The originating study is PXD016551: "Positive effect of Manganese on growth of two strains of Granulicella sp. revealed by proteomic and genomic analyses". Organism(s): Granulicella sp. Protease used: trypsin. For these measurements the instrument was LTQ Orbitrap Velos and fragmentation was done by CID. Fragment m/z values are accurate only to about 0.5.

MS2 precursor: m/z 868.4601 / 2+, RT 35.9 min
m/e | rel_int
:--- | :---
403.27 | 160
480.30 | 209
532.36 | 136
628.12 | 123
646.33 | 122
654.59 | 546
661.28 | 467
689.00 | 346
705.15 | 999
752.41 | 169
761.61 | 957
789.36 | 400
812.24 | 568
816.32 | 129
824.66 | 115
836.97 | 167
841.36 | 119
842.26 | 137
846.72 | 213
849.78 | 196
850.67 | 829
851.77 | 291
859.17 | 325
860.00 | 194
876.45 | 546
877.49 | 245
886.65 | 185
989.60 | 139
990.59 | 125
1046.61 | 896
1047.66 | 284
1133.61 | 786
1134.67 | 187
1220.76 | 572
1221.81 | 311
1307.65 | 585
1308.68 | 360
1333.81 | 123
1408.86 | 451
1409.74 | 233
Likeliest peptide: ITITSSSGLSKEEVER
Probability: 0.99
Also possible: none close
Formula: C72H126N20O29
Mass error: +3.3 ppm
Intensity explained: 75%
Bonds covered: 13 of 15
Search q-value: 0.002
Neutral mass: 1734.906 Da
Order taken from the database: V14-R16
Annotated peaks: 705.15 -> y13(2+); 761.61 -> y14(2+); 1046.61 -> y9; 1133.61 -> y10; 1307.65 -> y12; 1220.76 -> y11; 812.24 -> y15(2+); 654.59 -> y12(2+); 876.45 -> y7; 661.28 -> y5; 1408.86 -> y13; 789.36 -> y6; 1308.68 -> y12 isotope; 859.17 -> p-H2O(2+); 1221.81 -> y11 isotope; 1047.66 -> y9 isotope; 877.49 -> y7 isotope; 1409.74 -> y13 isotope; 1134.67 -> y10 isotope; 752.41 -> y14-H2O(2+); 403.27 -> y3; 989.60 -> y8; 532.36 -> y4; 1333.81 -> b13